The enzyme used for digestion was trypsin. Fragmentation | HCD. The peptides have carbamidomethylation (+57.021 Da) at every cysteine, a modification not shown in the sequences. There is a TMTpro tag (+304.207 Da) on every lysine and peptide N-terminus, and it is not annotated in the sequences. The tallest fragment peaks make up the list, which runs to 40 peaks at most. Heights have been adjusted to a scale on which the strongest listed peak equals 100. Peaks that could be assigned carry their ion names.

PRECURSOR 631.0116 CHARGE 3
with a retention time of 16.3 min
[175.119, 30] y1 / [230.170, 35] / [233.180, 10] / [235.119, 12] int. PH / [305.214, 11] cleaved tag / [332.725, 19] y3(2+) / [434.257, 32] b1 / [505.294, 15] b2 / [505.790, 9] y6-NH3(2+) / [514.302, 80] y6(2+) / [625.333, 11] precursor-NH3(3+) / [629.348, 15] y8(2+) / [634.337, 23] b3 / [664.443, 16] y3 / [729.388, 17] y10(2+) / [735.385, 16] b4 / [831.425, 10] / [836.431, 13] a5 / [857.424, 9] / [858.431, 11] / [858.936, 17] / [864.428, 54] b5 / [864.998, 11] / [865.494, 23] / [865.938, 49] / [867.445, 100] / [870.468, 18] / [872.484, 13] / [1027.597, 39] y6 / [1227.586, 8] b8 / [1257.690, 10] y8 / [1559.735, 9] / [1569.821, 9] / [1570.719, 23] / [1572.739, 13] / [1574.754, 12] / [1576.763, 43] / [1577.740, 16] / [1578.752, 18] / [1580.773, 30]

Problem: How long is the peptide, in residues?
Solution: It has 11 residues.

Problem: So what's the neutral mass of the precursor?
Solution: 1890.013 Da, i.e. (m/z − 1.00728) × 3.

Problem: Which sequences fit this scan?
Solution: {"EAETEPHEGKR": "99%"}